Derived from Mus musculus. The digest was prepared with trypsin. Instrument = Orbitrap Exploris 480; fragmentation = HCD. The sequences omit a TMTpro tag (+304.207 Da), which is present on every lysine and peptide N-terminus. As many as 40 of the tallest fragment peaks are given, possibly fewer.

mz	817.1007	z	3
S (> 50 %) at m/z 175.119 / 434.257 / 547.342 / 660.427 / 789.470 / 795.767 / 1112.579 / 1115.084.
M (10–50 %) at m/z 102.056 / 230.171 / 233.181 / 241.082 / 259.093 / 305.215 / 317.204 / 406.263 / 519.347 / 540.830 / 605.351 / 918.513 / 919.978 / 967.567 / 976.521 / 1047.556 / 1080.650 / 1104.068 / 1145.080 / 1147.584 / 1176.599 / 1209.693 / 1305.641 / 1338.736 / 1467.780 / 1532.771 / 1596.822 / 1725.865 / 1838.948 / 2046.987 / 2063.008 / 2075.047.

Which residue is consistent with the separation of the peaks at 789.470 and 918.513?
They sit 129.043 apart, and that matches glutamate (E) (residue mass 129.043).

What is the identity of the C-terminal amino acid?
Residue: arginine (R).

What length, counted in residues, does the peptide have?
Number of residues: 14.

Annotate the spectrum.
- 175.119: y1 +R
- 434.257: b1 +E
- 547.342: b2 +I
- 660.427: b3 +I
- 789.470: b4 +E
- 918.513: b5 +E
- 1047.556: b6 +E
- 1176.599: b7 +E
- 1305.641: b8 +E
- 1532.771: b10 +IN
- 967.567: y5-CH4SO
- 1080.650: y6-CH4SO
- 1209.693: y7-CH4SO
- 1338.736: y8-CH4SO
- 1467.780: y9-CH4SO
- 1596.822: y10-CH4SO
- 1725.865: y11-CH4SO
- 1838.948: y12-CH4SO
- 406.263: a1
- 519.347: a2
- 795.767: precursor-CH4SO^3+
- 241.082: int. EE-H2O
- 259.093: int. EE
- 102.056: imm E
- 305.215: tag ion

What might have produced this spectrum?
EIIEEEEEINYM[Oxidation]KR
Probability correct: 0.99

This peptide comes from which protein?
Iodotyrosine deiodinase 1 (Iyd, Q9DCX8), residues 147 to 160.

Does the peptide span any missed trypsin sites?
The sequence shows 1: after K13.

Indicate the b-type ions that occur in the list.
b1, b2, b3, b4, b5, b6, b7, b8 and b10.